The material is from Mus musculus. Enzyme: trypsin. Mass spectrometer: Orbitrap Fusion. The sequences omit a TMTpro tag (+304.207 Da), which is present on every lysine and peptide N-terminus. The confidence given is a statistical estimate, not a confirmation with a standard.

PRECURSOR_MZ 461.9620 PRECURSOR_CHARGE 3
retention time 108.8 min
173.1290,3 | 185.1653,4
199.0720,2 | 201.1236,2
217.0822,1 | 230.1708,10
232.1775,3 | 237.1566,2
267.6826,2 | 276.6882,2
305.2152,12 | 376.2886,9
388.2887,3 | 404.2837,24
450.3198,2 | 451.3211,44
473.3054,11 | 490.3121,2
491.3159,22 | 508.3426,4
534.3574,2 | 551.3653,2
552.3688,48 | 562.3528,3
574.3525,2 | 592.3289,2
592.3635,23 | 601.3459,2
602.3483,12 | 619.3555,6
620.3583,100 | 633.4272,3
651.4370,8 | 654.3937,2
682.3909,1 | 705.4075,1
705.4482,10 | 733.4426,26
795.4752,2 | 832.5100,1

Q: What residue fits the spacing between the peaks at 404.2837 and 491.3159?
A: The step is 87.0322; serine (S) has residue mass 87.0320 and matches it.

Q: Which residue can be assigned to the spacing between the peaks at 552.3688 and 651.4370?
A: The separation is 99.0682, consistent with valine (V) at residue mass 99.0684.

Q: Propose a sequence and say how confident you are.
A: VSEIVTK (almost certain)

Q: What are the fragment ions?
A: 173.1290 int(VT-CO), 199.0720 int(SE-H2O), 201.1236 int(VT), 217.0822 int(SE), 267.6826 y2-H2O++, 276.6882 y2++, 305.2152 intact tag, 376.2886 a1, 404.2837 b1, 451.3211 y1, 473.3054 b2-H2O, 491.3159 b2, 534.3574 y2-H2O, 552.3688 y2, 592.3635 a3, 602.3483 b3-H2O, 620.3583 b3, 633.4272 y3-H2O, 651.4370 y3, 705.4482 a4, 733.4426 b4, 832.5100 b5

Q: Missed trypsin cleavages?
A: No.

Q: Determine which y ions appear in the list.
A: y1, y2 and y3.

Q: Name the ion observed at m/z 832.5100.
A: The peak at m/z 832.5100 comes from b5, that is, the first 5 residues (VSEIV), charge 1+.

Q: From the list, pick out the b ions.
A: b1, b2, b3, b4 and b5.